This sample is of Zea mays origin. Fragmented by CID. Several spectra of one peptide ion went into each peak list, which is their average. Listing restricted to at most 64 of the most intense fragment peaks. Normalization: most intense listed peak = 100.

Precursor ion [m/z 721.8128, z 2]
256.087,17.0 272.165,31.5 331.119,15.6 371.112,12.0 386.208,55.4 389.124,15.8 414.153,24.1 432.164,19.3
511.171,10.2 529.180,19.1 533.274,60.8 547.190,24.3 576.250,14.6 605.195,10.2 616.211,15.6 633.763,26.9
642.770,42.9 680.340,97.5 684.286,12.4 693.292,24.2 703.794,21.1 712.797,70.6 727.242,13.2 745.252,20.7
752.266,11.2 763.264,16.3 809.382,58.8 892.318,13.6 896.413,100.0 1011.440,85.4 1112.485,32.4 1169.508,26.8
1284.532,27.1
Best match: GTN(deam)GTDSEFFNPR (0.99)
Elemental formula: C61H87N17O24
Stretches of unproven order: P12-R13
Peak identities: 256.087 b3-H2O; 272.165 y2; 331.119 b4; 386.208 y3; 389.124 internal N(deam)GTD; 414.153 b5-H2O; 432.164 b5; 529.180 b6-H2O; 533.274 y4; 547.190 b6; 576.250 y10-H2O 2+; 616.211 b7-H2O; 633.763 y11-H2O 2+; 642.770 y11 2+; 680.340 y5; 684.286 y12-H2O 2+; 693.292 y12 2+; 712.797 p-H2O 2+; 745.252 b8-H2O; 763.264 b8; 809.382 y6; 892.318 b9-H2O; 896.413 y7; 1011.440 y8; 1112.485 y9; 1169.508 y10; 1284.532 y11